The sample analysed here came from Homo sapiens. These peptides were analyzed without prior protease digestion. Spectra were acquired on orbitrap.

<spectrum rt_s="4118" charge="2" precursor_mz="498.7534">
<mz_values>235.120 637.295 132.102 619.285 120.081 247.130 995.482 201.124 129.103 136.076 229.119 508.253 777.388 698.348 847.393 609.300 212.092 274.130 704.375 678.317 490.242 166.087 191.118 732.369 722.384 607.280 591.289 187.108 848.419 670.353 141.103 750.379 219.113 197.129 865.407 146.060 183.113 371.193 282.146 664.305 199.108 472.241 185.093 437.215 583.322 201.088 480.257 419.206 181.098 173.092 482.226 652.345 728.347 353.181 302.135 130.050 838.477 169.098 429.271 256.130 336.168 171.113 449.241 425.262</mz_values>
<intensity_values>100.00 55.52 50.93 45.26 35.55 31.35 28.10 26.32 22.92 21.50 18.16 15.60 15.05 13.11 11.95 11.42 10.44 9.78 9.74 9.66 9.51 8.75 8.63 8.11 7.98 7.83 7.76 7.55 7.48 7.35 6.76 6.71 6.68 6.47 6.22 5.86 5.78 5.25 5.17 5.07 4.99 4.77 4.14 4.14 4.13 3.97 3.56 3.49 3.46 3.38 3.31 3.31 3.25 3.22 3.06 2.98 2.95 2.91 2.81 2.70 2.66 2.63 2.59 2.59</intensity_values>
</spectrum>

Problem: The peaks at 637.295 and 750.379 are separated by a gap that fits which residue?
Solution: The interval measures 113.084 and matches leucine or isoleucine (L/I), residue mass 113.084.

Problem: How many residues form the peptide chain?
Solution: Its length is 9 residues.

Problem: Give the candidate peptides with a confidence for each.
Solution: HPTTAEIDL, almost certain

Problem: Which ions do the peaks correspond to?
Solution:
  235.120 b2
  637.295 b6
  132.102 y1
  619.285 b6-H2O
  247.130 y2
  229.119 y2-H2O
  508.253 b5
  847.393 b8-H2O
  609.300 a6
  490.242 precursor-NH3++
  732.369 b7-H2O
  722.384 a7
  750.379 b7
  219.113 b4++
  865.407 b8
  371.193 int. PTTA
  199.108 int. PT
  437.215 b4
  201.088 int. AE
  480.257 a5
  419.206 b4-H2O
  181.098 int. PT-H2O
  173.092 int. TA
  302.135 int. TAE
  336.168 b3
  171.113 int. PT-CO

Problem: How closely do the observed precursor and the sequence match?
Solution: The calculated m/z comes out at 498.7535, for an error of -0.1 ppm.

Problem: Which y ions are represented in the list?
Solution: y1 and y2.

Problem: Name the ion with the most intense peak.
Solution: The signal at m/z 235.120 corresponds to b2, namely the first 2 residues (HP), charge 1+.